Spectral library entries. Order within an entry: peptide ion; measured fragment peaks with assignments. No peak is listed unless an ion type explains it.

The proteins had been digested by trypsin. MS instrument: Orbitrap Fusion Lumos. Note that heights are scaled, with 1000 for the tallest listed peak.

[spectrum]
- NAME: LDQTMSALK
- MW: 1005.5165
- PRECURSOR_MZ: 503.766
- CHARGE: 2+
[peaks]
101.071; 190 "immonium Q"
104.052; 77 "immonium M"
129.102; 215 "y1-H2O"
130.086; 120 "y1-NH3"
147.113; 265 "y1"
201.123; 427 "a2"
229.118; 284 "b2"
260.196; 236 "y2"
331.232; 172 "y3"
418.265; 375 "y4"
549.306; 358 "y5"
650.352; 730 "y6"
760.399; 469 "y7-H2O"
761.385; 431 "y7-NH3"
778.411; 539 "y7"
893.438; 1000 "y8"
Confidence in the match: 0.99

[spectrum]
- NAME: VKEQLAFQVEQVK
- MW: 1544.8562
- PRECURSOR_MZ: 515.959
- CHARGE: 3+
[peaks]
102.055; 253 "immonium E"
120.081; 884 "immonium F"
129.102; 250 "y1-H2O"
485.274; 414 "b4"
598.354; 389 "b5"
602.350; 1000 "y5"
669.392; 450 "b6"
713.384; 529 "y6-NH3"
730.408; 455 "y6"
877.477; 369 "y7"
Confidence in the match: 0.99